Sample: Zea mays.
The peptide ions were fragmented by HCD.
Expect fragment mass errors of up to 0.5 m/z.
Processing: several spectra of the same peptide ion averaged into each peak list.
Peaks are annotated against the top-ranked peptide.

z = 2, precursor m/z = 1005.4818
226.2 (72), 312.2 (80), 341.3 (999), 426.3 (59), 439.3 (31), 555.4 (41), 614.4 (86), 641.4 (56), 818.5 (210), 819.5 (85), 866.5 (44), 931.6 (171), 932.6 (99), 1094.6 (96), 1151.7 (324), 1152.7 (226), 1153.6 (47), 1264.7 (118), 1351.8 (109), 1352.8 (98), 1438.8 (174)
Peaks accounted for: y3 +PPK = 341.3; y6 +SGE = 614.4; y8 +FG = 818.5; y9 +L = 931.6; y10 +Y = 1094.6; y11 +G = 1151.7; y12 +L = 1264.7; y13 +S = 1351.8; y14 +S = 1438.8; y2-H2O = 226.2; b5-H2O = 312.2; b7-H2O = 426.3; b8-NH3 = 555.4; b9-H2O = 641.4; y8 iso1 = 819.5; y9 iso1 = 932.6; y11 iso1 = 1152.7; y13 iso1 = 1352.8
Candidate peptides:
1. GGSAGGGQSSLGYLFGSGEPPK 90%
Formula: C87H132N24O31 | Bonds covered: 9 of 21 | Order not shown by the fragments: G1-Q8, F15-G16, S17-E19, P20-K22